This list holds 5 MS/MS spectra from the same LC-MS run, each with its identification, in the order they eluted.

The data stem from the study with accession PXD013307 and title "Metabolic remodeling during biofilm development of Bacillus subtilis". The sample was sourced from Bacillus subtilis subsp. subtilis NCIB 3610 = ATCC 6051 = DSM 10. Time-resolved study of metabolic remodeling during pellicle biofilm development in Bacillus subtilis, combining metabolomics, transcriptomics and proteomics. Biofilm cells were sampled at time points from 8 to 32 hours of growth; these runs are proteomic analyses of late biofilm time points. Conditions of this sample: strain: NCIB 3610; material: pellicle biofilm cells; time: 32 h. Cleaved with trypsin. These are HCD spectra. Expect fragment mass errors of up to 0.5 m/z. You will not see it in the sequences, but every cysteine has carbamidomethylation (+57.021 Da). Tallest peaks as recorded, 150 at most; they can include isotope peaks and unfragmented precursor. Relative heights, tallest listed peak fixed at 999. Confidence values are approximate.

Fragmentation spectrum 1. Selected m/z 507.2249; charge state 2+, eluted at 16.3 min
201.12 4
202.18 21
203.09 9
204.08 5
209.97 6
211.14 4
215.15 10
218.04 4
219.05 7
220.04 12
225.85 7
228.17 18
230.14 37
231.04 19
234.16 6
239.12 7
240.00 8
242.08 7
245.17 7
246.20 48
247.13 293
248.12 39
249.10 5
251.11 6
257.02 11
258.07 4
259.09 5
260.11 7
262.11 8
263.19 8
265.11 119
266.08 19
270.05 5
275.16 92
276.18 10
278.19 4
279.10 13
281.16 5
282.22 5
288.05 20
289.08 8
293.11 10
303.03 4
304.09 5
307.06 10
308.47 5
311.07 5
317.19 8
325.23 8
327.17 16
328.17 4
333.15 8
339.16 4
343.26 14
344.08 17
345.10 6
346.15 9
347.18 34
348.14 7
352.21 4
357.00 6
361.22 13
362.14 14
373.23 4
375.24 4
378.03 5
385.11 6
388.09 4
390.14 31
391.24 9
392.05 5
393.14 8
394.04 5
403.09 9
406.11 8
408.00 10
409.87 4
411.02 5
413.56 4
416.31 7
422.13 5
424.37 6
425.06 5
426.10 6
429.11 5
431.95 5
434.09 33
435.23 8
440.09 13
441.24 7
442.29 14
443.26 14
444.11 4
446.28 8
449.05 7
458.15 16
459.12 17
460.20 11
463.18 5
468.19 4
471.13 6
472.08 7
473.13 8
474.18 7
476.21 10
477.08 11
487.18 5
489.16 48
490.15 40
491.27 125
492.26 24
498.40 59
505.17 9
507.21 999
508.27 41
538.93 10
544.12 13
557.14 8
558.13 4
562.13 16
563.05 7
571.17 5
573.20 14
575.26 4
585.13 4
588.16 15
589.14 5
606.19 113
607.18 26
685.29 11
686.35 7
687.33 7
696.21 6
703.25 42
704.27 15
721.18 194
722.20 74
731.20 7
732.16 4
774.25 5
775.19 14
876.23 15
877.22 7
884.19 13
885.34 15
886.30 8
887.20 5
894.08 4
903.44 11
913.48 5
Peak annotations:
mz,ion
246.20,y(2)
265.11,a(2)
275.16,b(2)-H2O
293.11,b(2)
347.18,y(3)
390.14,b(3)-H2O
391.24,b(3)-H2O 13C
408.00,b(3)
434.09,y(4)
435.23,y(4) 13C
491.27,y(5)
492.26,y(5) 13C
498.40,prec-H2O^2+
505.17,b(4)-H2O
562.13,b(5)-H2O
563.05,b(5)-H2O 13C
606.19,y(6)
607.18,y(6) 13C
703.25,y(7)-H2O
704.27,y(7)-H2O 13C
721.18,y(7)
722.20,y(7) 13C
Top candidate: EYDDGSTVK
Estimated confidence: high, 99%
Other possibilities: none close

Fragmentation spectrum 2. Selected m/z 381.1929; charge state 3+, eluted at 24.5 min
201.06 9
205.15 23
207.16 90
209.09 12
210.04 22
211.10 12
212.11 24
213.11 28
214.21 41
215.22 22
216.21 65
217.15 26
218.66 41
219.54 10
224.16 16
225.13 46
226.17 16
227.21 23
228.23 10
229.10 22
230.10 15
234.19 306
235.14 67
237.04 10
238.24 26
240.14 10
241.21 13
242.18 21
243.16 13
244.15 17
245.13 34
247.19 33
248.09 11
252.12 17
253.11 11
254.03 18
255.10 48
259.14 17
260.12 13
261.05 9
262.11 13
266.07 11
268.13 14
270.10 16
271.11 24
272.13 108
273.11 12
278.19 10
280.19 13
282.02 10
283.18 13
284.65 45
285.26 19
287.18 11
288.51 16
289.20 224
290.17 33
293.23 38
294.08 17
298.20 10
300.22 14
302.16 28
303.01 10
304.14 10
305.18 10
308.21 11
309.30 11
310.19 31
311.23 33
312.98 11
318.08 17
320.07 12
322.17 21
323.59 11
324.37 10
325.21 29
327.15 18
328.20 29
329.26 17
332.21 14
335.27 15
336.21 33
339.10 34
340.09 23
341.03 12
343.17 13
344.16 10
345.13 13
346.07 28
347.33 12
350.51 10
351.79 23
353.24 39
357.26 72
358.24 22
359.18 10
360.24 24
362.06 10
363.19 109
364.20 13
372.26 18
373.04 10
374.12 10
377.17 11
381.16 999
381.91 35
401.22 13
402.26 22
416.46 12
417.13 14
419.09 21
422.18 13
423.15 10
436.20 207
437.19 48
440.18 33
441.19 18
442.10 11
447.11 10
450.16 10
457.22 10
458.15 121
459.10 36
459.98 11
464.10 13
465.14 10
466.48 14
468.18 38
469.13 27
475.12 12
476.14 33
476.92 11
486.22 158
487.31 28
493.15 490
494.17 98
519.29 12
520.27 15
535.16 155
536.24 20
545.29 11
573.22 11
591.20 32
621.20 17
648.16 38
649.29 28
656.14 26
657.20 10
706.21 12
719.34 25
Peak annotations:
mz,ion
214.21,a(2)
218.66,y(3)^2+
225.13,b(2)-NH3
272.13,y(2)-NH3
289.20,y(2)
357.26,b(3)
358.24,b(3) 13C
436.20,y(3)
437.19,y(3) 13C
486.22,b(4)
487.31,b(4) 13C
493.15,y(4)
494.17,y(4) 13C
Top candidate: KIDEYGFNR
Estimated confidence: high, 99%
Other possibilities: none close

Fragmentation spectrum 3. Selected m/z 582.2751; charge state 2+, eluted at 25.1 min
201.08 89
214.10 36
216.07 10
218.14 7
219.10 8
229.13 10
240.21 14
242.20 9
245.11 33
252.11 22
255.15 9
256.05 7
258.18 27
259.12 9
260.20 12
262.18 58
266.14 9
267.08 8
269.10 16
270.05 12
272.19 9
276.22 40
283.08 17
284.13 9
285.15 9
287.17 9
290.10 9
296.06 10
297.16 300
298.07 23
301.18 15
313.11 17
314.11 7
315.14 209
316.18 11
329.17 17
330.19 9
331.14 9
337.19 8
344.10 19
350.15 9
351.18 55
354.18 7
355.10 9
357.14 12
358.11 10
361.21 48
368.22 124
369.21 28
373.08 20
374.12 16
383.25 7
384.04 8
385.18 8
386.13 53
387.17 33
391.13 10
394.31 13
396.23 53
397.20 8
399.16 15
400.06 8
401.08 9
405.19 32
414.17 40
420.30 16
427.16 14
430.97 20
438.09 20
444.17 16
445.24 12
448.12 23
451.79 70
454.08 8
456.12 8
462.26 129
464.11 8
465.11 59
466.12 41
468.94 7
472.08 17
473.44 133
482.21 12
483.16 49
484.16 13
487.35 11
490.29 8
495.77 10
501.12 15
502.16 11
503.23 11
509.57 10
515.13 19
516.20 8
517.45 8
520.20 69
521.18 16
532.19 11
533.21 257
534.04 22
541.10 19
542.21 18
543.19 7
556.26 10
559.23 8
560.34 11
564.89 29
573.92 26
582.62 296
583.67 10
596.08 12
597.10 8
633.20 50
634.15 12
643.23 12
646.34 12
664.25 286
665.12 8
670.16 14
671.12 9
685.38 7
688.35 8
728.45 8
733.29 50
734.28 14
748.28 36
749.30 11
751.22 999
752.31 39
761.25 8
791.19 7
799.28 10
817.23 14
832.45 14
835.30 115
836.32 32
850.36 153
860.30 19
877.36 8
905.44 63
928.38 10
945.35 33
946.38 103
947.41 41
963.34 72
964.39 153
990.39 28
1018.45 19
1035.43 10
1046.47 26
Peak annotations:
mz,ion
201.08,b(2)
258.18,y(2)-H2O
276.22,y(2)
405.19,y(3)
473.44,y(8)-H2O^2+
520.20,y(4)
521.18,y(4) 13C
633.20,y(5)
634.15,y(5) 13C
748.28,y(6)
749.30,y(6) 13C
835.30,y(7)
836.32,y(7) 13C
945.35,y(8)-H2O
946.38,y(8)-NH3
947.41,y(8)-NH3 13C
963.34,y(8)
Top candidate: SIQSDLDEEK
Estimated confidence: fairly high, 90%
Other possibilities: none close

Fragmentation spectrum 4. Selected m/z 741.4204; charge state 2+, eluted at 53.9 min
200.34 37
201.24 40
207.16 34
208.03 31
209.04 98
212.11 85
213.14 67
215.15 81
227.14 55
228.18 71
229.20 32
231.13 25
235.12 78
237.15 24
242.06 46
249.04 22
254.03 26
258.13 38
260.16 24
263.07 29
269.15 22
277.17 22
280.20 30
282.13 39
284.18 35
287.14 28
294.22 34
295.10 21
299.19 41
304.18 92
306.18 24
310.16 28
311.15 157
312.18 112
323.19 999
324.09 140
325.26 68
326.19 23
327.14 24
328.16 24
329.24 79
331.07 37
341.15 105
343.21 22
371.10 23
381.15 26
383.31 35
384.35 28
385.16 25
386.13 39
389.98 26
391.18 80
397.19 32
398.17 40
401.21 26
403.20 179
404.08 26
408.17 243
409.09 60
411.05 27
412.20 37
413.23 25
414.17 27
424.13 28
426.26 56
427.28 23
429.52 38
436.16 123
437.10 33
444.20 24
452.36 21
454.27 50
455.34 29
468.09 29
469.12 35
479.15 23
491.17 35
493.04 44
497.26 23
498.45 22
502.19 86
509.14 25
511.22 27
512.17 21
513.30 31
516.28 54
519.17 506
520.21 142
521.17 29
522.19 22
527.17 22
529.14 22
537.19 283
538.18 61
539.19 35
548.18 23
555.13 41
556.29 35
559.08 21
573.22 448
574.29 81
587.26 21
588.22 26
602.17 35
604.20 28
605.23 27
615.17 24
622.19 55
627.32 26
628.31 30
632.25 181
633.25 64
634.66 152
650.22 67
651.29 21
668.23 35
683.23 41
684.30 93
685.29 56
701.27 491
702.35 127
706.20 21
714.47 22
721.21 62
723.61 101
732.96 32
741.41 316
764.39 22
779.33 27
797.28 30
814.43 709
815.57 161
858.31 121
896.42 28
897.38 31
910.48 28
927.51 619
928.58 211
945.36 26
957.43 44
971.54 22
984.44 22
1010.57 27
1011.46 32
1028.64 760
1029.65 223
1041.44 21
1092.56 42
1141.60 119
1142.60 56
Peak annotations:
mz,ion
209.04,b(2)-H2O
227.14,b(2)
304.18,y(2)
323.19,b(3)-H2O
341.15,b(3)
403.20,y(3)
404.08,y(3) 13C
408.17,y(7)^2+
436.16,b(4)-H2O
454.27,b(4)
516.28,y(4)
537.19,b(5)-H2O
573.22,y(5)
574.29,y(5) 13C
684.30,y(6)-NH3
701.27,y(6)
702.35,y(6) 13C
764.39,b(7)-NH3
814.43,y(7)
815.57,y(7) 13C
927.51,y(8)
928.58,y(8) 13C
1028.64,y(9)
1029.65,y(9) 13C
1141.60,y(10)
1142.60,y(10) 13C
Top candidate: EPNLTLLQGIVER
Estimated confidence: high, 99%
Other possibilities: none close

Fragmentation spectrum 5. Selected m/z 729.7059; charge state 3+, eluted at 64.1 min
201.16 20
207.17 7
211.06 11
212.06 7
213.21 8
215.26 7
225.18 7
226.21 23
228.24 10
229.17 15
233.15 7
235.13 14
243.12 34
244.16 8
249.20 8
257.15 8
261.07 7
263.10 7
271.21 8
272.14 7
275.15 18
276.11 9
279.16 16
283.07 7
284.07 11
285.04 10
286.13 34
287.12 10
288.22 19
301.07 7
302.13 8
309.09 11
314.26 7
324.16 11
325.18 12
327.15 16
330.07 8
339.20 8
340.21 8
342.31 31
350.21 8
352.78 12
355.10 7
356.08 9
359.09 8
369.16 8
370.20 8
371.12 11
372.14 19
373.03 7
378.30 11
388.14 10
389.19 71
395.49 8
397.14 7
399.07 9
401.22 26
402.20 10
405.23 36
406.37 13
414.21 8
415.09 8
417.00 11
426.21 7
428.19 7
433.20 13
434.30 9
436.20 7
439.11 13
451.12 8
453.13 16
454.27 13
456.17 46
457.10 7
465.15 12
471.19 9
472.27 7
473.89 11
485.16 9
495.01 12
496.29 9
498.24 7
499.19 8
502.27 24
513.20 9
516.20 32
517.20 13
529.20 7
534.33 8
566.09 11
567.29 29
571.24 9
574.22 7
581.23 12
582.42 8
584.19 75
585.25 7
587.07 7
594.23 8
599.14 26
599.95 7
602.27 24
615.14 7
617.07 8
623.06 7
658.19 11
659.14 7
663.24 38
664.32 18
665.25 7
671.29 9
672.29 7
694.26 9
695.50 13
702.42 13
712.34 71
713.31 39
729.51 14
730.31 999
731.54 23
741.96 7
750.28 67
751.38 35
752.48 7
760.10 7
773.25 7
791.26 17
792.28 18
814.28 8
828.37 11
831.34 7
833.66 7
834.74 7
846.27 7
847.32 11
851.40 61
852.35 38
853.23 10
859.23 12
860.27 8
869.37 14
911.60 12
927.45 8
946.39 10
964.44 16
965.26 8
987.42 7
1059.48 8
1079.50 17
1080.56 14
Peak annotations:
mz,ion
286.13,b(3)
288.22,y(2)
401.22,y(3)
433.20,b(4)
516.20,y(4)
517.20,y(4) 13C
587.07,b(6)
658.19,b(7)
663.24,y(5)
664.32,y(5) 13C
671.29,y(11)^2+
750.28,y(6)
751.38,y(6) 13C
846.27,b(9)
851.40,y(7)
852.35,y(7) 13C
964.44,y(8)
965.26,y(8) 13C
1079.50,y(9)
1080.56,y(9) 13C
Top candidate: IGDFPGATSVYDLTSFDLIR
Estimated confidence: high, 99%
Other possibilities: none close